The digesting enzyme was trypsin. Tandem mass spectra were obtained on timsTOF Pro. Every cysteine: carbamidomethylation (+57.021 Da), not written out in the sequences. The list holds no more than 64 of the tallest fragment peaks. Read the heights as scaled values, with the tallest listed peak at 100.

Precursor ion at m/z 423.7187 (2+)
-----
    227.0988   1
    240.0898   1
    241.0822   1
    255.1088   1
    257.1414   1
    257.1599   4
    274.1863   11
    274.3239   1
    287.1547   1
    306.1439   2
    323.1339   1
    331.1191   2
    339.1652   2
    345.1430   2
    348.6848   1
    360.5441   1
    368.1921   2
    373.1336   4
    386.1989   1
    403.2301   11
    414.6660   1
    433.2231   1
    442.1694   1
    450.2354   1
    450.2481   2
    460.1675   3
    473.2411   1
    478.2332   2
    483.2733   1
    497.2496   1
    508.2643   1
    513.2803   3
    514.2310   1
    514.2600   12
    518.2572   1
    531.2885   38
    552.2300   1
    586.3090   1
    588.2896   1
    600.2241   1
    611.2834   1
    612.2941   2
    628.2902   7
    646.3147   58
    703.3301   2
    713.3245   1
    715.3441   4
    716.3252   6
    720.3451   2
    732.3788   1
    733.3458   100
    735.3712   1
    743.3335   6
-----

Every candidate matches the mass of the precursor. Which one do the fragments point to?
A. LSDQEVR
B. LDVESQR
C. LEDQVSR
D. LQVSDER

LSDQEVR, choice A. Matched b and y fragment ions: 5 for A, 1 for B, 1 for C and 1 for D.

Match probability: 0.99
Fragment matches: 274.1863 y2, 403.2301 y3, 531.2885 y4, 646.3147 y5, 733.3458 y6, 257.1599 y2-NH3, 386.1989 y3-NH3, 513.2803 y4-H2O, 514.2600 y4-NH3, 257.1414 y4-H2O^2, 716.3252 y6-NH3, 373.1336 internal-DQE, 460.1675 internal-SDQE